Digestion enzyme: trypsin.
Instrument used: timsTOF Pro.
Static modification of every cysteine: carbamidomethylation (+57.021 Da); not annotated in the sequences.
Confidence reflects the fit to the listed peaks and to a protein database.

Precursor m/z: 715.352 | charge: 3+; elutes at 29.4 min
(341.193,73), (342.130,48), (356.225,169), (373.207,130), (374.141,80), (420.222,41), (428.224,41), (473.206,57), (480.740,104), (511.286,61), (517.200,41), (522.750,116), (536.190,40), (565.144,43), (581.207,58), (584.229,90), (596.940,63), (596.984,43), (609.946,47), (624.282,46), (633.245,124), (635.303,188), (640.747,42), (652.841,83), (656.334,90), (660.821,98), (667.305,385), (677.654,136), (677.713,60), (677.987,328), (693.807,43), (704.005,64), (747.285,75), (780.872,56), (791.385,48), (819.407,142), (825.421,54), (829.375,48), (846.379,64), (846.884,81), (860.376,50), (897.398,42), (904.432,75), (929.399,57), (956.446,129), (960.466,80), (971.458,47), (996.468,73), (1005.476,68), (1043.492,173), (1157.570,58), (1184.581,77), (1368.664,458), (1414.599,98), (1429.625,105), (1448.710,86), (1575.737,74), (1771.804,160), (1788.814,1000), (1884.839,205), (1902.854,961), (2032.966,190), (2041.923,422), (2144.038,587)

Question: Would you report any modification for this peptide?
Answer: None to report.

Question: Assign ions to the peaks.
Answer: 341.193 -> y3; 342.130 -> internal PDE; 356.225 -> b3; 428.224 -> y4; 517.200 -> internal SHYE; 596.940 -> y15+++; 656.334 -> y6; 677.654 -> y17+++; 819.407 -> y7; 825.421 -> b7; 846.379 -> y14++; 846.884 -> y14++ iso1; 956.446 -> y8; 971.458 -> b8-NH3; 1043.492 -> y9; 1771.804 -> y15-NH3; 1788.814 -> y15; 1884.839 -> y16-H2O; 1902.854 -> y16; 2144.038 -> p

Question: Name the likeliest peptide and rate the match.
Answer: LKNPDEQYISHYEVSHGK
Posterior probability: 99%
Could also be: none found